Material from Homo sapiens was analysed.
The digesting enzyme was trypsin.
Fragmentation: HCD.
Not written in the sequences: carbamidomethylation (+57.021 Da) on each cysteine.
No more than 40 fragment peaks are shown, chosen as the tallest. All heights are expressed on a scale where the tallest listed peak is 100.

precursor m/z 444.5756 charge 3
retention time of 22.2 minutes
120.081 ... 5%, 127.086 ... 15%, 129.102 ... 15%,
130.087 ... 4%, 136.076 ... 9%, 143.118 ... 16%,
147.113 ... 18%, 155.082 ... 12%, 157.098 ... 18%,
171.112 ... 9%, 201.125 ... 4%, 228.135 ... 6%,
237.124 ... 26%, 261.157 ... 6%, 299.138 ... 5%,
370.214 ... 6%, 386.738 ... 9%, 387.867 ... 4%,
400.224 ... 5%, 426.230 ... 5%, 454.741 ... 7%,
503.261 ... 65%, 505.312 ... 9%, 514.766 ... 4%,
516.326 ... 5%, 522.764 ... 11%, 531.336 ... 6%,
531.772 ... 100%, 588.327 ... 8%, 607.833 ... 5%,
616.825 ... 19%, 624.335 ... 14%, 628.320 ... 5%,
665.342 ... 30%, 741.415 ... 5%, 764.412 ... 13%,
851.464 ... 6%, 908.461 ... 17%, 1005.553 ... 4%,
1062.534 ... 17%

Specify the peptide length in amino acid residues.
The peptide has 13 residues.

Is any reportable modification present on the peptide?
Modifications to report: none.

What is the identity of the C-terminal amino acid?
Lysine, symbol K.

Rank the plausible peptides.
VGIGPGSVCTTRK, probability 99%

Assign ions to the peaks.
127.086 (GP-CO internal), 129.102 (a2), 130.087 (y1-NH3), 143.118 (GI-CO internal), 147.113 (y1), 155.082 (GP internal), 157.098 (b2), 171.112 (GI internal), 228.135 (GIG internal), 299.138 (GPGS internal), 426.230 (y7²⁺), 454.741 (y8²⁺), 503.261 (y9²⁺), 505.312 (y4), 522.764 (y10-H2O²⁺), 531.772 (y10²⁺), 616.825 (y12²⁺), 665.342 (y5), 764.412 (y6), 908.461 (y8), 1062.534 (y10)

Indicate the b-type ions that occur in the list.
b2.

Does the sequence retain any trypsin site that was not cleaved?
The enzyme failed to cut after R12, giving a count of 1.

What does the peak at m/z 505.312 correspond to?
The peak at m/z 505.312 is assigned to y4, which represents the last 4 residues (TTRK), charge 1+.